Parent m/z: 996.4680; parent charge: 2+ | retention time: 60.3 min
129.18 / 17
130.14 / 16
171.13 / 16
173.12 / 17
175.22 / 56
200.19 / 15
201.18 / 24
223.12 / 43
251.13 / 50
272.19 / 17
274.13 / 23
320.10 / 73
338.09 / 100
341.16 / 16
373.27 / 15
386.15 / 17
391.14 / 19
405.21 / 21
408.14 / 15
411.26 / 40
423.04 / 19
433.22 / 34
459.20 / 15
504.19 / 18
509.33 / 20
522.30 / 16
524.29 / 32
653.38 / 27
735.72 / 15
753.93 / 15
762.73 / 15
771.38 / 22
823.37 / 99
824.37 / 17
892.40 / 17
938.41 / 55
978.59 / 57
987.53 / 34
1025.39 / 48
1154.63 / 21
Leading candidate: SYSIANSDESN[Deamidated]GIELHVR 95%
Mods: deamidation on N11
Calculated monoisotopic mass: 1990.9232 Da
Mass error: -0.9 ppm
Intensity explained: 70%
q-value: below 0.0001
Order not shown by the fragments: S1-Y2, N6-D8, G12-I13
Peak identities:
mz,ion
175.22,y(1)+
223.12,a(2)+
251.13,b(2)+
274.13,y(2)+
320.10,b(3)-H2O+
338.09,b(3)+
411.26,y(3)+
423.04,a(4)+
433.22,b(4)-H2O+
504.19,b(5)-H2O+
522.30,b(5)+
524.29,y(4)+
653.38,y(5)+
735.72,y(13)++
771.38,y(14)++
823.37,y(7)+
824.37,y(7)+ isotope
938.41,y(8)+
987.53,precursor-H2O++
1025.39,y(9)+
1154.63,y(10)+

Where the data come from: This one is from Salmonella phage SPN3US. Conditions of this sample: material: cells; medium: M9CA medium with glucose. Cleavage enzyme: trypsin. Note that the instrument was Orbitrap Fusion Lumos. Fragment m/z values are accurate only to about 0.5.